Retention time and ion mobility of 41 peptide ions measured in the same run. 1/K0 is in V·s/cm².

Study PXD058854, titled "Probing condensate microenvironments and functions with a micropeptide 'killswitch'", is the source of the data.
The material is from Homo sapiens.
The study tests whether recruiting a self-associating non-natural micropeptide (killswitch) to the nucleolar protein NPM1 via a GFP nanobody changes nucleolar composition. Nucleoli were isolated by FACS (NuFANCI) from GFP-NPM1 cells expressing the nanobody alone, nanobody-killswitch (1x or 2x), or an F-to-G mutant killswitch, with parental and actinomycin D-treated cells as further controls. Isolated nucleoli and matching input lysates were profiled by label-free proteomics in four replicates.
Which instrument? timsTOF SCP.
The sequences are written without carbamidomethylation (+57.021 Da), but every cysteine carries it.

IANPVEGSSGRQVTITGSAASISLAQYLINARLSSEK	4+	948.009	52.6	1.159
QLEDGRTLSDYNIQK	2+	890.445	25.2	1.132
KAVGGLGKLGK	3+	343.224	14.1	0.695
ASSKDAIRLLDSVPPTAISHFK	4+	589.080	42.3	0.855
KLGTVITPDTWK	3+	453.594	32.1	0.767
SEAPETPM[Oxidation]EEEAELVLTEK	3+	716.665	38.5	0.937
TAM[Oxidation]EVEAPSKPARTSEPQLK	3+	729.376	17.3	0.908
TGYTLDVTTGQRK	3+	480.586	21.8	0.806
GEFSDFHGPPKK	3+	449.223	17.6	0.711
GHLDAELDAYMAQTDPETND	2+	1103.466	39.7	1.218
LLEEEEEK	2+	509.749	13.7	0.849
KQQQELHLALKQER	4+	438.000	17.7	0.738
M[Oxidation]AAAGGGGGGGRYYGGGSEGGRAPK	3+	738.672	11.8	1.021
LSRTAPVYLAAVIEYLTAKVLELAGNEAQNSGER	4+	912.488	63.0	1.144
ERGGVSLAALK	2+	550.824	24.5	0.866
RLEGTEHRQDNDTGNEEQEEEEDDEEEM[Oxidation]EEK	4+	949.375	12.6	0.857
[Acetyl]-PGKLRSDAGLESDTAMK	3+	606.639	23.7	0.811
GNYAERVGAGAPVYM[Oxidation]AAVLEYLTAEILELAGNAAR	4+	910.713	64.6	1.066
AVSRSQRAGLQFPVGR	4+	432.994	24.6	0.795
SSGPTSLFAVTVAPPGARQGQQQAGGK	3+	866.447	39.8	0.957
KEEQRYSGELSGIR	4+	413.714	18.0	0.751
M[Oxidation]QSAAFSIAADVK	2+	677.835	33.7	0.962
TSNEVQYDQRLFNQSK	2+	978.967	26.7	1.217
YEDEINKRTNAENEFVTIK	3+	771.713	28.2	0.922
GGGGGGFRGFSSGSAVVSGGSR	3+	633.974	26.3	0.929
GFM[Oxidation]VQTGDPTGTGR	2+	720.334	22.3	0.947
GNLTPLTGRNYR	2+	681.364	21.2	0.950
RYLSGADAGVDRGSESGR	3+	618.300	14.3	0.916
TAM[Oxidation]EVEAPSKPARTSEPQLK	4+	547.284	17.4	0.855
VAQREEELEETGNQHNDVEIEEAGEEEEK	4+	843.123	23.7	1.021
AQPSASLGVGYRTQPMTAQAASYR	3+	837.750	30.2	1.004
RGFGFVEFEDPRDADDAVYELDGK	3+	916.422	46.3	0.995
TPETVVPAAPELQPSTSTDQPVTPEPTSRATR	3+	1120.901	35.7	1.123
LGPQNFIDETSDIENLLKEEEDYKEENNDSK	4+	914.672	54.6	1.073
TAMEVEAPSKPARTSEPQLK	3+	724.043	21.6	0.914
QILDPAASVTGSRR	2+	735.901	26.4	1.023
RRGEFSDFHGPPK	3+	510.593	16.0	0.783
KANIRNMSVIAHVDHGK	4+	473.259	17.7	0.799
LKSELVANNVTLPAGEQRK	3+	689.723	27.5	0.953
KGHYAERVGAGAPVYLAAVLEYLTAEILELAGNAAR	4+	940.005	65.3	1.039
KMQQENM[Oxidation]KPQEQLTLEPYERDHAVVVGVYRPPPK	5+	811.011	31.8	1.022